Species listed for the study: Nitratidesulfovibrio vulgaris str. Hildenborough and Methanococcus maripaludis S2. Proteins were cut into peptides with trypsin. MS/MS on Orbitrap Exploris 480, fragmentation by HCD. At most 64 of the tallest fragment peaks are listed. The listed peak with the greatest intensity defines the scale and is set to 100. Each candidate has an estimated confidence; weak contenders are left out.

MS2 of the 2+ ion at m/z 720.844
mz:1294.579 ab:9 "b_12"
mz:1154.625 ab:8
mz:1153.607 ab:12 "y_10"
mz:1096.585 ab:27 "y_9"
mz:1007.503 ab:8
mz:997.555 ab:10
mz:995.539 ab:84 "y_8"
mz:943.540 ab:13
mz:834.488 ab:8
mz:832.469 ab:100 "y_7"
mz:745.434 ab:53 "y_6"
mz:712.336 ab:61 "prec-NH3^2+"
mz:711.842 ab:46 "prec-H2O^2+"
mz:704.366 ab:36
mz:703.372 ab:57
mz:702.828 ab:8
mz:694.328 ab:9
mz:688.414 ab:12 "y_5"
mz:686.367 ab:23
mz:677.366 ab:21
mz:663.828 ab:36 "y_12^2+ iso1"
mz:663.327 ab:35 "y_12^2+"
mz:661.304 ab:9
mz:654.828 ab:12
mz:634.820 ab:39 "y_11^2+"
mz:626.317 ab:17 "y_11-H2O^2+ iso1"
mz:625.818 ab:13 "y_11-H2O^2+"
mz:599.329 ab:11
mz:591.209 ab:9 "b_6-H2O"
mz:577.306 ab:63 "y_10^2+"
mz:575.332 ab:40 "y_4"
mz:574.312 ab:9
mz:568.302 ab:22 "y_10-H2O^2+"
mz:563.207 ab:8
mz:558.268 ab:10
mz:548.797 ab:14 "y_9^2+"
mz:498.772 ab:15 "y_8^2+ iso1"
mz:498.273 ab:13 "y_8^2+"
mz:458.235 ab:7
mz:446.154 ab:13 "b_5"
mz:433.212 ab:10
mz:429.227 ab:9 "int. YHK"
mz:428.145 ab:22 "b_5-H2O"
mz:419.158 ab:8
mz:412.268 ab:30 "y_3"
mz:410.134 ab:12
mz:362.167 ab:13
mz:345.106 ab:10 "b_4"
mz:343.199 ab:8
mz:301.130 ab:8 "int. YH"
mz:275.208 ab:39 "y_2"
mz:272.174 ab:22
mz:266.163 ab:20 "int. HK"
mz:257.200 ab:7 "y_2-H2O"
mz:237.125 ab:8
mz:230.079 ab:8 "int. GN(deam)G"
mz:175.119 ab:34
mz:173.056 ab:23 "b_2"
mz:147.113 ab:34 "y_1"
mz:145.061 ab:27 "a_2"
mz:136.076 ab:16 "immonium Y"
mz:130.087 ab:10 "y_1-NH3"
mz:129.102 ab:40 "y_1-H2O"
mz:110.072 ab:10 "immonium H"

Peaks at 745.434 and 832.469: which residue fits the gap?
Taking the difference yields 87.035, in agreement with serine (S), residue mass 87.032.

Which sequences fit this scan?
DGN(deam)GTYSGIYHKK 99%

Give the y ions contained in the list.
y1, y2, y3, y4, y5, y6, y7, y8, y9, y10, y11 and y12.